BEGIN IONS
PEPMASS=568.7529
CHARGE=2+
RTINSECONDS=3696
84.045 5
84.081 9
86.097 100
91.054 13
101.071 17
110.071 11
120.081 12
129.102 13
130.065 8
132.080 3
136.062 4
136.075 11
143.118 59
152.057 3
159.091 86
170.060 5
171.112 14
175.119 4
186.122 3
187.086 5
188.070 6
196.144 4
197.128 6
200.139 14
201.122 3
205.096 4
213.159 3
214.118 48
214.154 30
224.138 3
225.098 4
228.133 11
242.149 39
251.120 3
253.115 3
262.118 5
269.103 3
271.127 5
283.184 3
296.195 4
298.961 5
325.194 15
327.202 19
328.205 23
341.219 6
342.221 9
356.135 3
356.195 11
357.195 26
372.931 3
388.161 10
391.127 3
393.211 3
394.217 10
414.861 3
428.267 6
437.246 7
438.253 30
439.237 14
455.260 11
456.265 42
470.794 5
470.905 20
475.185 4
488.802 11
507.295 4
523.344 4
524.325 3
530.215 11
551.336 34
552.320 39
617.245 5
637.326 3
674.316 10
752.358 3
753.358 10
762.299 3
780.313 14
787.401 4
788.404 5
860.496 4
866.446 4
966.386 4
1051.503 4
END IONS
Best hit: GLWYSHMGW [85%] / anything else [15%]
Mods: none | Formula: C55H69N13O12S | Theoretical neutral mass: 1135.4909 Da | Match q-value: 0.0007 | Residues the ladder does not order: G1-L2, H6-M7
Peak annotations:
* 205.096 = y1
* 262.118 = y2
* 530.215 = y4
* 617.245 = y5
* 780.313 = y6
* 966.386 = y7
* 171.112 = b2
* 357.195 = b3
* 187.086 = y1-18
* 762.299 = y6-18
* 143.118 = a2
* 356.135 = internal-SHM
* 388.161 = internal-YSH
* 86.097 = immonium L/I
* 110.071 = immonium H
* 136.075 = immonium Y
* 159.091 = immonium W

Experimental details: This sample is of Saccharomyces cerevisiae origin. The study tests whether N-terminal acetyltransferases NatA, NatB and NatC bind translating ribosomes that make specific sets of proteins, especially mitochondrial precursors for NatC. Protein A-tagged catalytic subunits (Ard1p, Nat3p, Mak3p) were immunoprecipitated by selective translating ribosome affinity purification, with an untagged strain as control. Co-purified proteins were identified by label-free LC-MS/MS in two independent experiments. Sample details: strain: BY4741; material: cells; genotype: ARD1-protein A tagged; treatment: bait Ard1p (NatA); extract: IgG affinity purification of translating ribosomes (sel-TRAP). The digestion used trypsin. Instrument: Q Exactive (fragmentation by HCD).